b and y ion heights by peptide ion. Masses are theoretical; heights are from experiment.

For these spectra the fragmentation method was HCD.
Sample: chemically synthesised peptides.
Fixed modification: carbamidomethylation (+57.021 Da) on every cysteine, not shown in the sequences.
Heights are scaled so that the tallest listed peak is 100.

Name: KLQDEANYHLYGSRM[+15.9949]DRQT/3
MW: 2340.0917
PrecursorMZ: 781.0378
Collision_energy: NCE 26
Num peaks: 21
120.066 2 y1
242.186 13 b2
248.124 2 y2
370.245 7 b3
404.225 10 y3
485.272 11 b4
550.262 3 b9 2+
565.256 5 y9 2+
614.314 3 b5
621.798 3 y10 2+
690.328 3 y11 2+
760.362 100 b13 2+
771.860 8 y12 2+
828.881 6 y13 2+
864.400 15 y14 2+
928.921 22 y15 2+
969.444 6 b16 2+
986.434 31 y16 2+
1050.464 36 y17 2+
1099.517 10 b9
1107.006 22 y18 2+

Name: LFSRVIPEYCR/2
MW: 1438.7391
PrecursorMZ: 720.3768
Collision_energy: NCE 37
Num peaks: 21
175.119 43 y1
261.160 24 b2
335.150 7 y2
348.192 4 b3
362.658 2 y5 2+
407.253 1 b7 2+
498.213 39 y3
504.293 32 b4
546.785 2 y8 2+
590.301 7 y9 2+
603.361 17 b5
627.255 4 y4
663.835 5 y10 2+
716.445 34 b6
724.308 100 y5
813.498 1 b7
837.392 39 y6
936.461 35 y7
942.541 53 b8
1105.604 9 b9
1265.635 2 b10

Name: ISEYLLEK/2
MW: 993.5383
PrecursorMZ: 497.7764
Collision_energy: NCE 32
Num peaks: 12
147.113 8 y1
201.123 18 b2
276.155 17 y2
330.166 2 b3
389.239 31 y3
441.234 1 y7 2+
493.229 23 b4
502.324 17 y4
606.313 8 b5
665.387 26 y5
794.429 34 y6
881.461 100 y7

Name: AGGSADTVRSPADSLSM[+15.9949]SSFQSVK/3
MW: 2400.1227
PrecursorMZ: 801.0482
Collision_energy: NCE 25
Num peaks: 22
129.066 9 b2
147.113 21 y1
273.119 11 b4
333.213 36 y3
508.740 31 y9 2+
593.278 15 b13 2+
636.794 47 b14 2+
693.336 22 b15 2+
695.372 29 y6
736.852 17 b16 2+
750.356 17 y14 2+
782.404 74 y7
815.401 12 b9
929.440 44 y8
971.981 17 y18 2+
1016.472 100 y9
1029.494 37 y19 2+
1065.013 36 y20 2+
1108.529 19 y21 2+
1129.556 18 y10
1185.549 21 b13
1385.666 24 b15

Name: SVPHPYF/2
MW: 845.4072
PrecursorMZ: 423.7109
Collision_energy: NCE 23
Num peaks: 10
166.086 5 y1
187.108 39 b2
329.150 2 y2
330.661 10 y5 2+
380.195 1 y6 2+
421.219 1 b4
426.202 60 y3
563.261 3 y4
660.314 100 y5
681.336 1 b6

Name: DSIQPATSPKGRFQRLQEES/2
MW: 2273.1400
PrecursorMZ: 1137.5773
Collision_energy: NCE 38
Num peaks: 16
203.066 17 b2
316.150 22 b3
444.209 11 b4
737.892 14 y12 2+
761.379 7 y6
781.408 16 y13 2+
831.932 9 y14 2+
835.442 8 b15 2+
889.437 7 y7
915.977 33 y16 2+
956.013 5 b17 2+
980.006 7 y17 2+
1020.535 11 b18 2+
1036.548 26 y18 2+
1080.064 100 y19 2+
1085.056 19 b19 2+

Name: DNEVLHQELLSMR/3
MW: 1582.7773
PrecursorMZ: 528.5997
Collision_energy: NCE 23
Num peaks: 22
175.119 4 y1
230.077 33 b2
253.641 6 y4 2+
306.159 3 y2
310.183 2 y5 2+
359.120 22 b3
393.191 33 y3
438.734 2 y7 2+
483.220 6 b8 2+
506.276 40 y4
507.263 41 y8 2+
539.762 5 b9 2+
563.805 100 y9 2+
613.340 60 y10 2+
619.360 13 y5
677.861 85 y11 2+
705.340 20 b12 2+
708.331 2 b6
734.882 2 y12 2+
876.461 6 y7
965.432 5 b8
1078.516 2 b9